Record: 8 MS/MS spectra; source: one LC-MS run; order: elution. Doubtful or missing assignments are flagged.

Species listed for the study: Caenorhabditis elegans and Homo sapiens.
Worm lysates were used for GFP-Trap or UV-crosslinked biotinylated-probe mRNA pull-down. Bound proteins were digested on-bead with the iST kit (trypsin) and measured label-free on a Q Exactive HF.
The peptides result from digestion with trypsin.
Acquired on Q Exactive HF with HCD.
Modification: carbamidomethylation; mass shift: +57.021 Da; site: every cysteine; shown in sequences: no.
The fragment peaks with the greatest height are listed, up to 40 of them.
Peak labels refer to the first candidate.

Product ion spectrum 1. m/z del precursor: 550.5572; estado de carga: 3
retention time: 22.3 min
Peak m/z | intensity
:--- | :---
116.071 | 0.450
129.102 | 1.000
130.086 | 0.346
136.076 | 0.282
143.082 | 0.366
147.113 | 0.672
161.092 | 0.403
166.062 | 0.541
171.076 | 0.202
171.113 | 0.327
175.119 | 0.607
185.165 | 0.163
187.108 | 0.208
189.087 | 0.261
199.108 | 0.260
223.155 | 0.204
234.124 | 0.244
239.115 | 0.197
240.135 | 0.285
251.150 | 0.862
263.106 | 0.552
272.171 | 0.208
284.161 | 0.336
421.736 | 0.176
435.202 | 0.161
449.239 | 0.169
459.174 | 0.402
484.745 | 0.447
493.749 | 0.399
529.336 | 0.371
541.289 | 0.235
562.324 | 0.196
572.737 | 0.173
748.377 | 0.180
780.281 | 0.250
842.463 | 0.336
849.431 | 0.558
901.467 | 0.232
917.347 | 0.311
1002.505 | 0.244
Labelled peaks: y1 (175.119); y3 (435.202); y6 (780.281); y7 (917.347); y7^2 (459.174); y10^2 (572.737); b2 (189.087); b2-H2O (171.076); a2 (161.092)
Assignment: STSNDAGVHDDDMER picked at isotope +1 [90%]
Calculated monoisotopic mass: 1647.6431 Da
Explained intensity: 20%

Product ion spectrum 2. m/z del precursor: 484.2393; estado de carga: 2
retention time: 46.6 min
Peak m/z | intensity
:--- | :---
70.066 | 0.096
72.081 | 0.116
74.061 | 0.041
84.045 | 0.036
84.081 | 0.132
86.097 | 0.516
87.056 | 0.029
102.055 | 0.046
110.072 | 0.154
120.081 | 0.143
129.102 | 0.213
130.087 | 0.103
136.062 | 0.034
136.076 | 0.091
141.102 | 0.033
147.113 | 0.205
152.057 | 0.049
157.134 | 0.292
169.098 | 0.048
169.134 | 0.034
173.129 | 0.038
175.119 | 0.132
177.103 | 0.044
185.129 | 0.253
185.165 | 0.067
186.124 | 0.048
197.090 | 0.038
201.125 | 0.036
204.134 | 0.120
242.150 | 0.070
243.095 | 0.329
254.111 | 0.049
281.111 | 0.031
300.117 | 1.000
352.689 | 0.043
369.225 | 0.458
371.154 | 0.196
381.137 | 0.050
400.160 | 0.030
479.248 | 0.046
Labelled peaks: y1 (147.113); y2 (204.134); y6^2 (352.689); b3 (400.160); y1-H2O (129.102); y1-NH3 (130.087); y2-H2O (186.124); V immonium (72.081); T immonium (74.061); K-NH3 immonium (84.081); H immonium (110.072); F immonium (120.081); Y immonium (136.076)
Assignment: DFHVYTGK picked at isotope +1 [65%]

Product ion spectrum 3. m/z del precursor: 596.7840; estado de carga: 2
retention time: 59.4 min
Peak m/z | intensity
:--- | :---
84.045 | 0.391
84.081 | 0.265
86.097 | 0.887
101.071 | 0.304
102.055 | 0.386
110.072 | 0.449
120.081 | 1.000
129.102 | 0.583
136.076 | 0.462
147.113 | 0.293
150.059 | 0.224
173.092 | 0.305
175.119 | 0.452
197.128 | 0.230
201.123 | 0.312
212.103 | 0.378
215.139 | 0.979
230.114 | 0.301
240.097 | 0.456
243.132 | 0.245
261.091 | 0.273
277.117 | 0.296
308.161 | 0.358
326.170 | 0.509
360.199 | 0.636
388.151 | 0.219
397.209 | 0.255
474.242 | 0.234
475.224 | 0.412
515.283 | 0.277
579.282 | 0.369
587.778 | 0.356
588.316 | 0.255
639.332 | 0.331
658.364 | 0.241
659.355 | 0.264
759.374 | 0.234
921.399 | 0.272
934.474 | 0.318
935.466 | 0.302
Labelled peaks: y1 (175.119); y4 (360.199); y5 (475.224); y6 (588.316); y7 (659.355); y9 (935.466); b2-H2O (240.097); b3-NH3 (388.151); a1 (101.071); a2 (230.114); p-H2O^2 (587.778); E-H2O immonium (84.045); L/I immonium (86.097); E immonium (102.055); F immonium (120.081)
Assignment: QEFEALN(deam)GAGR [98%]
Calculated monoisotopic mass: 1191.5520 Da
Explained intensity: 43%

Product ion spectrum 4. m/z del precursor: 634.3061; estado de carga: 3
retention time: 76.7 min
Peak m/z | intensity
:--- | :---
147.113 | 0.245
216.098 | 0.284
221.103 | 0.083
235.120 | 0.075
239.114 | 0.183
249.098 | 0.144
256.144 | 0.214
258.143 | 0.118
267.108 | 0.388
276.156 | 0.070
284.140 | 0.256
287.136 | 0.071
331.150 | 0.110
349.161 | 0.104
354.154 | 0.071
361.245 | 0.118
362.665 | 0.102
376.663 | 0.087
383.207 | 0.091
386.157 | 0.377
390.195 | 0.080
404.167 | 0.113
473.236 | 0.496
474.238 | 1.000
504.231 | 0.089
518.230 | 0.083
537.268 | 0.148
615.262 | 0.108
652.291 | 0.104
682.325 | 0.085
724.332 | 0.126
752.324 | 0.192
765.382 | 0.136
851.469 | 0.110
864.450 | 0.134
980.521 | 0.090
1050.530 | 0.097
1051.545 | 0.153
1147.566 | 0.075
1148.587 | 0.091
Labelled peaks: y1 (147.113); y2 (276.156); y3 (390.195); y4 (537.268); y5 (652.291); y6 (765.382); y7 (864.450); y8 (1050.530); y9 (1147.566); b2 (267.108); b3 (404.167); b5 (615.262); b6 (752.324); b6^2 (376.663); b8^2 (518.230); y2-H2O (258.143); b2-H2O (249.098); b3-H2O (386.157); a2 (239.114); int. HP (235.120); int. PW-CO (256.144); int. PW (284.140); int. HPN (349.161); int. PWV (383.207)
Assignment: HEHPNHPWVIDFNEK picked at isotope +2 [99%]
Calculated monoisotopic mass: 1897.8860 Da
Explained intensity: 54%

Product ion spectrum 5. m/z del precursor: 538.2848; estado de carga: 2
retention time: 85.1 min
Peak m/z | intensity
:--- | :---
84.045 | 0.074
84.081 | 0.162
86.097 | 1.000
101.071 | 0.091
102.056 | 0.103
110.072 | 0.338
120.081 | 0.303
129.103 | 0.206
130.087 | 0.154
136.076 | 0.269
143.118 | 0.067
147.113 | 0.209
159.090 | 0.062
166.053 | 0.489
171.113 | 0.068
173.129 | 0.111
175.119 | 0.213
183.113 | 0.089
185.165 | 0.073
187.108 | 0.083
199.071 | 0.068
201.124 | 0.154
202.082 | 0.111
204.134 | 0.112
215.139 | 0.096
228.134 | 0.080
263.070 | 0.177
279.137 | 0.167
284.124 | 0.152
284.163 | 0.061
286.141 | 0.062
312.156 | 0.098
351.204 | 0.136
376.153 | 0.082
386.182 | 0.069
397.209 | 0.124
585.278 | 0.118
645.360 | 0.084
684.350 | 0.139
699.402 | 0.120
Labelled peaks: y1 (166.053); y2 (279.137); b3 (386.182); b5 (585.278); b6 (684.350); y1-CH4SO (102.056); y2-CH4SO (215.139); int. QV (228.134); Q-NH3 immonium (84.045); L/I immonium (86.097); Q immonium (101.071); H immonium (110.072); F immonium (120.081)
Assignment: TFHAQVIIM(ox) [99%]
Calculated monoisotopic mass: 1074.5532 Da
Explained intensity: 48%

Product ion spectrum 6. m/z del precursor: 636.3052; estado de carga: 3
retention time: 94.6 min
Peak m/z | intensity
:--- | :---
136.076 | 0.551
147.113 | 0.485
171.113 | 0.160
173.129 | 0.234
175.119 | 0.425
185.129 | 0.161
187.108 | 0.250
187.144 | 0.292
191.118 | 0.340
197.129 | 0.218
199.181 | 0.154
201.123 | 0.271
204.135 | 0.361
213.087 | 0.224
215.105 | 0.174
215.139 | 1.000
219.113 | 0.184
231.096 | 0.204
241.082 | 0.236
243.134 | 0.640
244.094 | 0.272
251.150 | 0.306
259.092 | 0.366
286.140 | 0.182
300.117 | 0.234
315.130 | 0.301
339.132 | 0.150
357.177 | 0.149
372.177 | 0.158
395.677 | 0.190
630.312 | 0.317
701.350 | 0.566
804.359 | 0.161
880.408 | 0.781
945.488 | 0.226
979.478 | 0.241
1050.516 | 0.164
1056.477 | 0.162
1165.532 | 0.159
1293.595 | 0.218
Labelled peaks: no assignments
Assignment: no peptide assigned

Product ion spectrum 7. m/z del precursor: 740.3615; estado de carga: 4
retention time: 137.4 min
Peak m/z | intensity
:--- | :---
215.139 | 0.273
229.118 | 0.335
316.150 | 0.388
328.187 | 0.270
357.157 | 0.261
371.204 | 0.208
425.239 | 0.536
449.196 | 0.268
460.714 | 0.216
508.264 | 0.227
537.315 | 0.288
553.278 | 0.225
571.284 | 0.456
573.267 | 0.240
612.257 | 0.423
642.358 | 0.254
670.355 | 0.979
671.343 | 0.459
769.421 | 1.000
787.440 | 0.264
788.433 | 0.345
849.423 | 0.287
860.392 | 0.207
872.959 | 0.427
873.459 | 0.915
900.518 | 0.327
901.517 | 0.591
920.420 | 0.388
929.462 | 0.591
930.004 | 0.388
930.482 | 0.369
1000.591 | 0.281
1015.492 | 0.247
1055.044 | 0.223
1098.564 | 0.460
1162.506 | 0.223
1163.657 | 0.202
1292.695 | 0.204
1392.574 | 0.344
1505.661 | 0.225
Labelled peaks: y3 (371.204); y4 (508.264); y9 (1162.506); y11 (1392.574); y12 (1505.661); y14^2 (860.392); b5 (571.284); b6 (670.355); b7 (769.421); b8 (929.462); b5-H2O (553.278); a6 (642.358); int. VID (328.187); int. VCP (357.157); int. PVID (425.239)
Assignment: RDPTTVVCPVIDVIDDNTFEYHHSK picked at isotope +1 [90%]
Calculated monoisotopic mass: 2956.4025 Da
Explained intensity: 41%

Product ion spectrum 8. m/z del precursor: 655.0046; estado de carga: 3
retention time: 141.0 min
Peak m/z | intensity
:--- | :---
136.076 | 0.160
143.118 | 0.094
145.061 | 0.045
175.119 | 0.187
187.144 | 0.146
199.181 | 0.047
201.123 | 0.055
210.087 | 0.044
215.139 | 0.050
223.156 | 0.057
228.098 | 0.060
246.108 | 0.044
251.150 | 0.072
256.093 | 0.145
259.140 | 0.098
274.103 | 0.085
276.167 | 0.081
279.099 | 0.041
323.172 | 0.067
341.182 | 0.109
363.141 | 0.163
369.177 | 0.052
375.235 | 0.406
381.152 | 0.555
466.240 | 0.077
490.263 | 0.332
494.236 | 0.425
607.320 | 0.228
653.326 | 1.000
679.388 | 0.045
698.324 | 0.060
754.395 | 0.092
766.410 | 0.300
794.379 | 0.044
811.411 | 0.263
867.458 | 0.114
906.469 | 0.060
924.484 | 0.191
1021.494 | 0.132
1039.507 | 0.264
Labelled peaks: y1 (175.119); y2 (276.167); y3 (375.235); y4 (490.263); y5 (653.326); y6 (766.410); y7 (867.458); b3 (381.152); b4 (494.236); b5 (607.320); b6 (754.395); b7 (811.411); y2-NH3 (259.140); b3-H2O (363.141); b7-NH3 (794.379); a4 (466.240); int. TI-CO (187.144); int. VT (201.123); int. TI (215.139); int. HI-CO (223.156); int. HI (251.150); int. N(deam)GT-H2O (256.093); int. N(deam)GT (274.103); int. YD (279.099); Y immonium (136.076)
Assignment: NEHILFGLN(deam)GTIYDVTR [99%]
Calculated monoisotopic mass: 1961.9847 Da
Explained intensity: 80%